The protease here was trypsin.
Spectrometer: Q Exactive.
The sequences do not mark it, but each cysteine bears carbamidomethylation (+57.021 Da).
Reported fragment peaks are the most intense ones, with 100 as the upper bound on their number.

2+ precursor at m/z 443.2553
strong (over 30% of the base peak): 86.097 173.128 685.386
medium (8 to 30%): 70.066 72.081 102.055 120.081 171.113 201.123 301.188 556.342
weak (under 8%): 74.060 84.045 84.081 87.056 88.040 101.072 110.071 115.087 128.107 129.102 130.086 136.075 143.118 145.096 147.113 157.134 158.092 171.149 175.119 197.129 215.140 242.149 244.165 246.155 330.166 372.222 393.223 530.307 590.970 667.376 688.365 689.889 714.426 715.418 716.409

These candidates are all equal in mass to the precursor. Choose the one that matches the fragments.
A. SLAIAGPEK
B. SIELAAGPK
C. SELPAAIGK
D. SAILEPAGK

It is B, SIELAAGPK.

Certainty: firm
Labelled peaks: [(70.066, "imm P"), (84.045, "imm E-H2O"), (84.081, "imm K-NH3"), (86.097, "imm L/I"), (102.055, "imm E"), (129.102, "y1-H2O"), (130.086, "y1-NH3"), (147.113, "y1"), (173.128, "a2"), (201.123, "b2"), (244.165, "y2"), (301.188, "y3"), (330.166, "b3"), (372.222, "y4"), (556.342, "y6"), (667.376, "y7-H2O"), (685.386, "y7")]